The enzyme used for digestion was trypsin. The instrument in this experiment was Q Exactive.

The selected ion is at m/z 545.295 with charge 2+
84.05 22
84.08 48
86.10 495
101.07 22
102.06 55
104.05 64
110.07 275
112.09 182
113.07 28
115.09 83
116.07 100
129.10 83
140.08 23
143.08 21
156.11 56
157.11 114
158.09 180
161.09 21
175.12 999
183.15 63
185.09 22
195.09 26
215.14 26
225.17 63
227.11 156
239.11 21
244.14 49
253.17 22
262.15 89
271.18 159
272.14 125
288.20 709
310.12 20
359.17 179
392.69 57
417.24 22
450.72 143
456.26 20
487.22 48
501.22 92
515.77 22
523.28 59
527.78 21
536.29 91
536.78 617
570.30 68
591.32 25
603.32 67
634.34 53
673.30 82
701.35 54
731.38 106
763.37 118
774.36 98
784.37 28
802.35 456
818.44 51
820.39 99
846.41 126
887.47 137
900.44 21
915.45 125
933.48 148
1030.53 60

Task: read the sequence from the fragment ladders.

The precursor is at m/z 545.295, its charge is 2+, and its neutral mass is 1088.575 Da.

Stepping through the y ions from the C-terminus, beginning from water plus a proton (19.018):
y1 175.12: +156.10 = R
y2 288.20: +113.08 = L/I
y 634.34: +346.14 = unidentified residues
y 763.37: +129.03 = E
y 820.39: +57.02 = G
y 933.48: +113.09 = L/I
Final y -> MH+: 156.10 = R

With a proton (1.007) as the starting point, the b ladder from the N-terminus reads:
b 456.26: +455.25 = unidentified residues
b 570.30: +114.04 = N
b 701.35: +131.05 = M
The whole peptide (MH+ - H2O) lies 370.22 above the last b ion, matching unidentified residues

Given the precursor mass, the b ion at 701.35 and the y ion at 288.20 break bonds that are 101.04 apart: T

The assignment is RIGENMTLR, and calculation gives its mass as 1088.576 Da. Telling L from I takes more than these masses.

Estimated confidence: 99%
Fragment assignments:
- y1, 175.12
- y2, 288.20
- y5, 634.34
- y6, 763.37
- y7, 820.39
- y8, 933.48
- b4, 456.26
- b5, 570.30
- b6, 701.35
- y1-H2O, 157.11
- y1-NH3, 158.09
- y2-NH3, 271.18
- b2-NH3, 253.17
- b7-H2O, 784.37
- b7-H2O²⁺, 392.69
- p-H2O²⁺, 536.29
- p-NH3²⁺, 536.78
- internal-TL, 215.14
- immonium E-H2O, 84.05
- immonium L/I, 86.10
- immonium E, 102.06
- immonium M, 104.05
- immonium R-NH3, 112.09